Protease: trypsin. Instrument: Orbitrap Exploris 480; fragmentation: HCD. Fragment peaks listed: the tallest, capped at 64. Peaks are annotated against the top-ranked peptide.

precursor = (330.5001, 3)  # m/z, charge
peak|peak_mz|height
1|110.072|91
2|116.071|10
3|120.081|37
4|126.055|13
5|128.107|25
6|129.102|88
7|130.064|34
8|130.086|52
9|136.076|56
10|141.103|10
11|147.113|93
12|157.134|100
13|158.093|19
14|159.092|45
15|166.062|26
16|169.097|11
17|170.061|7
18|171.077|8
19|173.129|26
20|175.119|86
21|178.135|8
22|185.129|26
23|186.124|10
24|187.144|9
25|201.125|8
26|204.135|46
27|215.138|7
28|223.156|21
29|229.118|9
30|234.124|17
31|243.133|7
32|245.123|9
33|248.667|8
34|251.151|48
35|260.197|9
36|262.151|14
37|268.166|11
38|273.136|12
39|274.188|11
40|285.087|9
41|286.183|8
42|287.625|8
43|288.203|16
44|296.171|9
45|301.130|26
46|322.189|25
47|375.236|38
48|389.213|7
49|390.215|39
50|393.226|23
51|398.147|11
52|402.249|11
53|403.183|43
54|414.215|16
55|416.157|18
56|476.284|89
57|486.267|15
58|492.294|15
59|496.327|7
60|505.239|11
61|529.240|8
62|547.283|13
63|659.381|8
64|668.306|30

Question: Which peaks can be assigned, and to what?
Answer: 147.113: y1 | 204.135: y2 | 390.215: y3 | 505.239: y4 | 668.306: y5 | 403.183: y6++ | 185.129: b2 | 322.189: b3 | 129.102: y1-H2O | 130.086: y1-NH3 | 186.124: y2-H2O | 234.124: b4-H2O++ | 157.134: a2 | 223.156: internal LH-CO | 251.151: internal LH | 273.136: internal HY-CO | 301.130: internal HY | 414.215: internal LHY | 416.157: internal HYD | 529.240: internal LHYD | 110.072: imm. H | 136.076: imm. Y | 159.092: imm. W

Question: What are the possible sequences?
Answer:
#1 ALHYDWGK, near certain, 99%

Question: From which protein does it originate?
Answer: mannose-6-phosphate isomerase (101739279, A0A8R2AK72), residues 7 to 14.

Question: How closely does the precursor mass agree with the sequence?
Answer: The calculated m/z comes out at 330.4995, for an error of +1.8 ppm.